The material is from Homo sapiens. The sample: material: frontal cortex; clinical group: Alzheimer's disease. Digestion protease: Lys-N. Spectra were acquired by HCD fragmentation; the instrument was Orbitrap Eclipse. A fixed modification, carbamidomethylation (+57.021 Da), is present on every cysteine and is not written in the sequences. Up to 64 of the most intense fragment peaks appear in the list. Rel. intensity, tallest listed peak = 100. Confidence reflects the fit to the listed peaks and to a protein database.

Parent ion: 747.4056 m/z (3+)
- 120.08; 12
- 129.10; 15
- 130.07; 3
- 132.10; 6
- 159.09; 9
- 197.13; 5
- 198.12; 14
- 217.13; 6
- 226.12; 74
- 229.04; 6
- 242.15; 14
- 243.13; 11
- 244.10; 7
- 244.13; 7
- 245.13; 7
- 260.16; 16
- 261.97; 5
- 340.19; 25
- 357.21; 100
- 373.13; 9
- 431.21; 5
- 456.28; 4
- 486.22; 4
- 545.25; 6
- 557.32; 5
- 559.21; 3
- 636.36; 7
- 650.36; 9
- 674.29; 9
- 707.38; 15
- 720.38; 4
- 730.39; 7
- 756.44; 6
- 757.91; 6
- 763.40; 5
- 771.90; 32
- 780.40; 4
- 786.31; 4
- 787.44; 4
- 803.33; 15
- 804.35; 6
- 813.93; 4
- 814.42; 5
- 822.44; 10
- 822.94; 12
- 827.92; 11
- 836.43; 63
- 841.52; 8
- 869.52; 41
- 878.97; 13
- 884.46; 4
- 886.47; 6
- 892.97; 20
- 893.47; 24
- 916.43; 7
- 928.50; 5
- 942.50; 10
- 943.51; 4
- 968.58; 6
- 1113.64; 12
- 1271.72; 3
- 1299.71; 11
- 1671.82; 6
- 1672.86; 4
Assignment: KDTIARALPFWNEEIVPQI (confidence 99%)
PTMs: none | Precursor error: -2.3 ppm | Intensity explained: 76% | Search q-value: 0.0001 | Order taken from the database: K1-D2, T3-A7, P9-F10
Fragment annotation: imm F 120.08 | y1 132.10 | imm W 159.09 | int(VP) 197.13 | int(PF-CO) 217.13 | b2-H2O 226.12 | y2-H2O 242.15 | y2-NH3 243.13 | b2 244.13 | int(PF) 245.13 | y2 260.16 | y3-NH3 340.19 | y3 357.21 | int(NEE) 373.13 | int(PFW) 431.21 | y4 456.28 | int(NEEI) 486.22 | int(PFWN) 545.25 | b10++ 557.32 | int(WNEE) 559.21 | int(PFWNE) 674.29 | b12++ 707.38 | b7 756.44 | b13-NH3++ 763.40 | b13++ 771.90 | int(PFWNEE) 803.33 | b14++ 836.43 | a8 841.52 | b8 869.52 | b15-NH3++ 884.46 | b15++ 892.97 | b15++ isotope 893.47 | b16++ 942.50 | b10 1113.64 | a11 1271.72 | b11 1299.71